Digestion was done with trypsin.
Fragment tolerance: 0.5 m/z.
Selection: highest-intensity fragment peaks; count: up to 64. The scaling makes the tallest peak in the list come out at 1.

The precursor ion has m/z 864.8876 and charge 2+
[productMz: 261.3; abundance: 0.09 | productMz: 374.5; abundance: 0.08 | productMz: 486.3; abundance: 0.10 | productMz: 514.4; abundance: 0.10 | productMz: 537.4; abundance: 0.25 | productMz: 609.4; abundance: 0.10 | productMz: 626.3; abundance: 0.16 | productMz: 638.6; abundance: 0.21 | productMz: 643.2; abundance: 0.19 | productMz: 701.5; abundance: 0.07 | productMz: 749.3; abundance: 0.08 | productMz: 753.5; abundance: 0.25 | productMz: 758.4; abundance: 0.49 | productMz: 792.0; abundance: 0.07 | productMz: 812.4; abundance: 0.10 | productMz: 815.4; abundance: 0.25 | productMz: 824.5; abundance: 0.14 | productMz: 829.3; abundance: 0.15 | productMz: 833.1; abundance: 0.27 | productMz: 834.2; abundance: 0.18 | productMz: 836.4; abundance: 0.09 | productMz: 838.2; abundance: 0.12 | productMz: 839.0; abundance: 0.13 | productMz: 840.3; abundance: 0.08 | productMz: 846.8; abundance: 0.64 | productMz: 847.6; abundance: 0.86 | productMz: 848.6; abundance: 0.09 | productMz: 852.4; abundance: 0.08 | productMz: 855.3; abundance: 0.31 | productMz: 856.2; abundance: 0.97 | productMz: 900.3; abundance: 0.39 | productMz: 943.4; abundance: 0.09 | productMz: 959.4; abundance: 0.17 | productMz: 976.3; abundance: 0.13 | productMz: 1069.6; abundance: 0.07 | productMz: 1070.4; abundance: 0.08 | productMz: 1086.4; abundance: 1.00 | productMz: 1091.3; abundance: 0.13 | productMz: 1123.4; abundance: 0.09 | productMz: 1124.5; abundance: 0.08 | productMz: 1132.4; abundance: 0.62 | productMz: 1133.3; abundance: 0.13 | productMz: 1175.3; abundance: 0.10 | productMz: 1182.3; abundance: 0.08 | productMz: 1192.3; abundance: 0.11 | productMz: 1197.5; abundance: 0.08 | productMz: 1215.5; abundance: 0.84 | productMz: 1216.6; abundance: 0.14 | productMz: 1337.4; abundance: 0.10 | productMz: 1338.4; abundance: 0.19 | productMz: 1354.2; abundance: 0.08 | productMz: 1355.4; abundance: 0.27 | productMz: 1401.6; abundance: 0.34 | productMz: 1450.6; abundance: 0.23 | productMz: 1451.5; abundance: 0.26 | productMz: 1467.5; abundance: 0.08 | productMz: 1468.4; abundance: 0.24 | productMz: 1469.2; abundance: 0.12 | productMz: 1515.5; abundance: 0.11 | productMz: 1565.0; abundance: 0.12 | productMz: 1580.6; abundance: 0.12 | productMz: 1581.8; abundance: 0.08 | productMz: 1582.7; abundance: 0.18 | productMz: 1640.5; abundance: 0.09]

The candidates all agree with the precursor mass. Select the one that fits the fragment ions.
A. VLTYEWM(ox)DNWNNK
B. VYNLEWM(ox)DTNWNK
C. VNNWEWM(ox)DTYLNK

C (VNNWEWM(ox)DTYLNK). Matched b and y ion counts: 9 for A, 4 for B and 22 for C.

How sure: 99%
What each peak is: 626.3 b5-NH3, 643.2 b5, 701.5 y10^2+, 749.3 y11-H2O^2+, 758.4 y11^2+, 815.4 y12^2+, 829.3 b6, 856.2 precursor-H2O^2+, 900.3 y7, 959.4 b7-NH3, 976.3 b7, 1069.6 y8-NH3, 1086.4 y8, 1091.3 b8, 1197.5 y9-H2O, 1215.5 y9, 1216.6 y9 isotope, 1338.4 b10-NH3, 1355.4 b10, 1401.6 y10, 1450.6 b11-H2O, 1451.5 b11-NH3, 1582.7 b12